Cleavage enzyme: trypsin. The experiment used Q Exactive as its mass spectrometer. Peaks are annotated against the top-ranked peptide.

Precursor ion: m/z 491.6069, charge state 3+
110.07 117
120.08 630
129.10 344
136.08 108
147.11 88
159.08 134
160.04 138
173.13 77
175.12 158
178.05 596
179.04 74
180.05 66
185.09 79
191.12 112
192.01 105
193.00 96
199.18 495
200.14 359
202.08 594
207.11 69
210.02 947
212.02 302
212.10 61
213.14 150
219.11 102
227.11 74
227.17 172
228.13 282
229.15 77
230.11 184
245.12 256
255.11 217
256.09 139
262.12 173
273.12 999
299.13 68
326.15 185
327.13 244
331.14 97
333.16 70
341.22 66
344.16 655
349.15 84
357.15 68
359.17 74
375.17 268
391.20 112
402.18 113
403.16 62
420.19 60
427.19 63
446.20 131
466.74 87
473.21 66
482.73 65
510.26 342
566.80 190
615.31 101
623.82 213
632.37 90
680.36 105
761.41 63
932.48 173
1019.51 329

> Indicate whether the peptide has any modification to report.
None to report.

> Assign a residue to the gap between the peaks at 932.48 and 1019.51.
The separation is 87.03, consistent with serine (S) at residue mass 87.03.

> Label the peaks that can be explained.
y1	175.12
a2	199.18
b2	227.17
b3	341.22
y3	391.20
y8++	466.74
y9++	510.26
y10++	566.80
y11-NH3++	615.31
y11++	623.82
y5	632.37
y12++	680.36
y6	761.41
y8	932.48
y9	1019.51

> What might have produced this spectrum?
{"ILNLSGNELKSER": "99%"}